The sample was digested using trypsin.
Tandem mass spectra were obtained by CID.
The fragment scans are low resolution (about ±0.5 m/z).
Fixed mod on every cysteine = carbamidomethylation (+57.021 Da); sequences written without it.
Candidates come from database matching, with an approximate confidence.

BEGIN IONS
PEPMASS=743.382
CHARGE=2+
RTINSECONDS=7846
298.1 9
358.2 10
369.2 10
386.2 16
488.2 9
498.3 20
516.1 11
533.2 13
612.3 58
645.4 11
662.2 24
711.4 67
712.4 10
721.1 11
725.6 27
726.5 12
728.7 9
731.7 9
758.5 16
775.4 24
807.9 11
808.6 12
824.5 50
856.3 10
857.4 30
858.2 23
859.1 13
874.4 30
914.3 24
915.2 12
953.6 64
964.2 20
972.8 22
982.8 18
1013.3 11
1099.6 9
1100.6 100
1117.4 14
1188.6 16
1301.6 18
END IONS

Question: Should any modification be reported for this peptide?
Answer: Yes. The peptide carries the following: a heavy SILAC label on R13.

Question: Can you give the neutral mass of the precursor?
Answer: Neutral mass: 1484.749 Da; formula: (m/z − 1.00728) × 2.

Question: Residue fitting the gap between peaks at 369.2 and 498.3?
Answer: Gap: 129.1 | Match: glutamate (E) | Residue mass: 129.0

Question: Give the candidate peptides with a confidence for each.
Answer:
1. GDNVFEIVNEAIR[Label:13C(6)15N(4)], probability 99%

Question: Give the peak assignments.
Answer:
- 298.1: y2
- 358.2: a4
- 369.2: y3
- 386.2: b4
- 498.3: y4
- 533.2: b5
- 612.3: y5
- 662.2: b6
- 711.4: y6
- 712.4: y6 isotope
- 775.4: b7
- 824.5: y7
- 857.4: b8-NH3
- 874.4: b8
- 953.6: y8
- 1099.6: b10-H2O
- 1100.6: y9
- 1117.4: b10
- 1188.6: b11
- 1301.6: b12

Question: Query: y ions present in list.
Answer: y2, y3, y4, y5, y6, y7, y8 and y9.

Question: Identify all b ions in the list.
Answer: b4, b5, b6, b7, b8, b10, b11 and b12.

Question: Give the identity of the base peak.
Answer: Ion: y9. m/z: 1100.6. Corresponds to the last 9 residues (FEIVNEAIR), charge 1+.

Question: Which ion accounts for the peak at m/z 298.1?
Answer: Peak at m/z 298.1, assigned y2: the last 2 residues (IR), charge 1+.